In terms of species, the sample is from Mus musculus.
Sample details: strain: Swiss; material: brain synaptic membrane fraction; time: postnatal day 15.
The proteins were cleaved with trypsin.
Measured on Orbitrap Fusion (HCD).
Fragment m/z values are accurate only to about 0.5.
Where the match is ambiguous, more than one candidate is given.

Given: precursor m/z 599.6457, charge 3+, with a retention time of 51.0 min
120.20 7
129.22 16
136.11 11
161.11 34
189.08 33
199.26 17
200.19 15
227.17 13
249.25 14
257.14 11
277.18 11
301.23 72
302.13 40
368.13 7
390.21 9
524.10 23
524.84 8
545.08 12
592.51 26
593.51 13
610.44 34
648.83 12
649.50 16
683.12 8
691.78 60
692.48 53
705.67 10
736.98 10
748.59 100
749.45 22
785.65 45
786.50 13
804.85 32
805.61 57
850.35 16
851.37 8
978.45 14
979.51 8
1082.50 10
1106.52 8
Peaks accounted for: 301.23 = y3 | 592.51 = y5 | 850.35 = y7 | 978.45 = y8 | 1106.52 = y9 | 610.44 = y10++ | 691.78 = y11++ | 748.59 = y12++ | 804.85 = y13++ | 189.08 = b2 | 683.12 = y11-H2O++ | 161.11 = a2 | 136.11 = imm(Y) | 593.51 = y5 isotope | 851.37 = y7 isotope | 979.51 = y8 isotope
Potential peptides:
* GMILYLQKEEYQPGK (99%)
Elemental formula: C82H129N19O24S; Monoisotopic mass: 1795.9179 Da; Error: -1.4 ppm; Explained intensity: 51%; Bonds covered: 9 of 14; Protein match: PH and SEC7 domain-containing protein 1 (Psd, Q5DTT2); Species: Mus musculus; Neutral mass: 1795.915 Da